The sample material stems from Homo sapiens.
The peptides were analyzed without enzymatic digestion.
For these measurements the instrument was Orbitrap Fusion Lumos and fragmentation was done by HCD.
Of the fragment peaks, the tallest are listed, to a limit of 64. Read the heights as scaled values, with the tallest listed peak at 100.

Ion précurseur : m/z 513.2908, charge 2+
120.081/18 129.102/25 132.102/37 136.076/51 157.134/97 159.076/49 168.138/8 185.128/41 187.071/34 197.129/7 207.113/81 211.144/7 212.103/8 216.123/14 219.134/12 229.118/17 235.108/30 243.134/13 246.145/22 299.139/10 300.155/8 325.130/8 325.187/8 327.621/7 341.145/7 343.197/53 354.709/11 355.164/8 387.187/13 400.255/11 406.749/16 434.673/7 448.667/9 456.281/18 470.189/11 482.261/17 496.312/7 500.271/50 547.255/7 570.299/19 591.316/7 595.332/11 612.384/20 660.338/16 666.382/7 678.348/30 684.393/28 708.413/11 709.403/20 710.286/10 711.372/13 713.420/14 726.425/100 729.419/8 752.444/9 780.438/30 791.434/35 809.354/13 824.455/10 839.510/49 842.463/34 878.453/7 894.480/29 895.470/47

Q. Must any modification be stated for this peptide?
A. No, nothing to report.

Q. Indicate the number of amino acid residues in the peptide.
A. Number of residues: 9.

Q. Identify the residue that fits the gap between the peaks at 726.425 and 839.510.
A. The residue matching the gap of 113.085 is leucine or isoleucine (L/I), residue mass 113.084.

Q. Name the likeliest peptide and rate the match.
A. DALNRPLNI, 99%

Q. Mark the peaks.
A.
726.425,y6
839.510,y7
159.076,a2
132.102,y1
187.071,b2
780.438,b7
894.480,b8
246.145,y2
612.384,y5
709.403,y6-NH3
570.299,b5
456.281,y4
229.118,y2-NH3
752.444,a7
300.155,b3
325.187,internal-PLN

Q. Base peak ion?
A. At m/z 726.425: y6, corresponding to the last 6 residues (NRPLNI), charge 1+.